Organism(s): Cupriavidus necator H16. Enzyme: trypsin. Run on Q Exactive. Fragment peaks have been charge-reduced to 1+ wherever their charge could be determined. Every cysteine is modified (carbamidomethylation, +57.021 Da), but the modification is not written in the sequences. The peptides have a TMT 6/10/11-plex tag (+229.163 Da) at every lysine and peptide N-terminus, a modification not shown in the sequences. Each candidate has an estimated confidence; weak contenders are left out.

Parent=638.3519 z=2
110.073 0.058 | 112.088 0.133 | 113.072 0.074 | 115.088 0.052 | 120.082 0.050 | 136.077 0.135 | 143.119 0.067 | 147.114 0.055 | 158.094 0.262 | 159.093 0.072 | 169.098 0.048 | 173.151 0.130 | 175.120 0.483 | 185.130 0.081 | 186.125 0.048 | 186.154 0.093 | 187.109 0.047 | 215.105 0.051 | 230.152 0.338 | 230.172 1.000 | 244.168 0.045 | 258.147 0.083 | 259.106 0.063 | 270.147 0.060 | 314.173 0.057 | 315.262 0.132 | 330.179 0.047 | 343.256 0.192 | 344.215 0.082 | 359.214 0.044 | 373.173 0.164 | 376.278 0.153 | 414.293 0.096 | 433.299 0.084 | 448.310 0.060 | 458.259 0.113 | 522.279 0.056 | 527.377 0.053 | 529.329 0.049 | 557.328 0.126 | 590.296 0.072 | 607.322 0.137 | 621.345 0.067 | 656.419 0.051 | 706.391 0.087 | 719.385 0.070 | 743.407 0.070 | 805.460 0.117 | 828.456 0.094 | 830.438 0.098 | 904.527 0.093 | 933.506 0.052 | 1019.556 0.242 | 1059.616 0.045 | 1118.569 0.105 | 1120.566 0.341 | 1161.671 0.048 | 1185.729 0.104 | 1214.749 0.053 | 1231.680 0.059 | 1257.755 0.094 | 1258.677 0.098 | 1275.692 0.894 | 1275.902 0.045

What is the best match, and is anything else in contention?
NNVWSVTAR [confident]

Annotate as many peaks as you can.
y1 = 175.120; y6 = 719.385; b1 = 344.215; b2 = 458.259; b3 = 557.328; b4 = 743.407; b5 = 830.438; y1-NH3 = 158.094; y3-NH3 = 330.179; a3 = 529.329; imm. R-NH3 = 112.088; imm. W = 159.093; cleaved tag = 230.172

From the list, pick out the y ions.
y1 and y6.

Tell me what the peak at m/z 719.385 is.
The peak at m/z 719.385 comes from y6, that is, the last 6 residues (WSVTAR), charge 1+.